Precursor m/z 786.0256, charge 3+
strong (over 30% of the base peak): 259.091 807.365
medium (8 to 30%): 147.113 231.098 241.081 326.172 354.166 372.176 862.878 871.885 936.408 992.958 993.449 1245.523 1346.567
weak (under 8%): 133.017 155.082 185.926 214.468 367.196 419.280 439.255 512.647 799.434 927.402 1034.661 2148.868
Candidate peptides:
1) EELIEEPGLTC[Carbamidomethyl]C[Carbamidomethyl]IC[Carbamidomethyl]REGYK (firm)
Modified residues: carbamidomethylation on C11, carbamidomethylation on C12 and carbamidomethylation on C14
Mass error: +0.2 ppm
Cleavages seen: 9 of 18
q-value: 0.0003
What each peak is:
ion	m/z
y1	147.113
internal-PG	155.082
a2	231.098
b2-H2O	241.081
b2	259.091
b3-H2O	354.166
y3	367.196
b3	372.176
y13^2	807.365
y14-H2O^2	862.878
y14^2	871.885
y15-H2O^2	927.402
y15^2	936.408
y16^2	992.958
y9	1245.523
y10	1346.567

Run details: The protease used was trypsin. Precursors were fragmented using HCD; instrument: Orbitrap Exploris 480.